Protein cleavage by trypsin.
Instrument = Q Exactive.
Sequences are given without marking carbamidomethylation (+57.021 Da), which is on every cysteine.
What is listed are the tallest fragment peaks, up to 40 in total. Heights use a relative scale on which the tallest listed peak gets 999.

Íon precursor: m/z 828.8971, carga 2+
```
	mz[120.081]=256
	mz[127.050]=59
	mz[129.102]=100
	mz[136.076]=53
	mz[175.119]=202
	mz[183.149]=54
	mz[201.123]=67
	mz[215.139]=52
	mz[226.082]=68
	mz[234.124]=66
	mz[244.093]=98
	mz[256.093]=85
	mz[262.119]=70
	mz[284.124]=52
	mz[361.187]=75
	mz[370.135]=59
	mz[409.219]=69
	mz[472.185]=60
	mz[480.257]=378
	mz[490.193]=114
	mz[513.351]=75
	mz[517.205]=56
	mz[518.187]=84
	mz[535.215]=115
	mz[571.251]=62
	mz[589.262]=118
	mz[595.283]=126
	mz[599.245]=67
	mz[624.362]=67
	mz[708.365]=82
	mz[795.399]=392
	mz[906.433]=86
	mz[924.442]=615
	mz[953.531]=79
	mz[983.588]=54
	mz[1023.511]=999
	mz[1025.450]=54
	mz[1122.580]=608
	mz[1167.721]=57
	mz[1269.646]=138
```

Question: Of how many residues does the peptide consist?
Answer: Residues: 15.

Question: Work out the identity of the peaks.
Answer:
175.12 → y1
409.22 → y3
480.26 → y4
595.28 → y5
708.37 → y6
795.40 → y7
924.44 → y8
1023.51 → y9
1122.58 → y10
1269.65 → y11
535.22 → b5
906.43 → y8-18
127.05 → b2-18
256.09 → b3-18
370.14 → b4-18
517.21 → b5-18
518.19 → b5-17
201.12 → SL internal
226.08 → EN-18 internal
234.12 → NF-28 internal
244.09 → EN internal
262.12 → NF internal
361.19 → NFV internal
120.08 → immonium F

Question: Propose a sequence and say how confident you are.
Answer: GSENFVVESLDASFR (99%)

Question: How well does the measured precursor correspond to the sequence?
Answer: Error +0.3 ppm vs. calculated m/z 828.8968.